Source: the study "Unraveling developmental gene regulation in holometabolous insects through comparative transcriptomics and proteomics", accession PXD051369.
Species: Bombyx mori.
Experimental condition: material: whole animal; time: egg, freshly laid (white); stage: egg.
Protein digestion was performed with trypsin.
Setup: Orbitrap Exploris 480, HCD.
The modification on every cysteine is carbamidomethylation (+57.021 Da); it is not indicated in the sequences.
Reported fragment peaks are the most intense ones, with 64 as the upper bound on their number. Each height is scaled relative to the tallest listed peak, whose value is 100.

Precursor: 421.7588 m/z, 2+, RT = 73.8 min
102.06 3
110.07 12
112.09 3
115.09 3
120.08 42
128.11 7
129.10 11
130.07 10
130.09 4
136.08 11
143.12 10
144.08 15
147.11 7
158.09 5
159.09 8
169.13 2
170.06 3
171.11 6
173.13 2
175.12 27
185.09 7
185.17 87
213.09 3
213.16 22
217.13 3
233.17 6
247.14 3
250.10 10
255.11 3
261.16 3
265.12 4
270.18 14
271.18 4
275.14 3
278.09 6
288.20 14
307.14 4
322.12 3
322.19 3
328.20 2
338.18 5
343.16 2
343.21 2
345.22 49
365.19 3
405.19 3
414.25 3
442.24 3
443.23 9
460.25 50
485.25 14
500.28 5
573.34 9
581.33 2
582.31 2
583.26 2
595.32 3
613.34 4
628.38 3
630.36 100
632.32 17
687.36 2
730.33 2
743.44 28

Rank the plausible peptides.
VLGIN[Deamidated]GLR
Confidence: 0.99
Other candidates: nothing close

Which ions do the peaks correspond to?
* 630.36 = y6
* 185.17 = a2
* 460.25 = y4
* 345.22 = y3
* 743.44 = y7
* 175.12 = y1
* 213.16 = b2
* 288.20 = y2
* 270.18 = b3
* 143.12 = internal LG-CO
* 443.23 = y4-NH3
* 573.34 = y5
* 171.11 = internal LG
* 158.09 = y1-NH3
* 613.34 = y6-NH3
* 271.18 = y2-NH3
* 442.24 = y4-H2O
* 112.09 = imm. R-NH3
* 328.20 = y3-NH3
* 343.16 = internal GIN[Deamidated]G

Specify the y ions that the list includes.
y1, y2, y3, y4, y5, y6 and y7.

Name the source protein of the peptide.
Ecdysone oxidase (EO, H6AGY0), residues 554 to 561 (not unique: other genes encoding it, 9).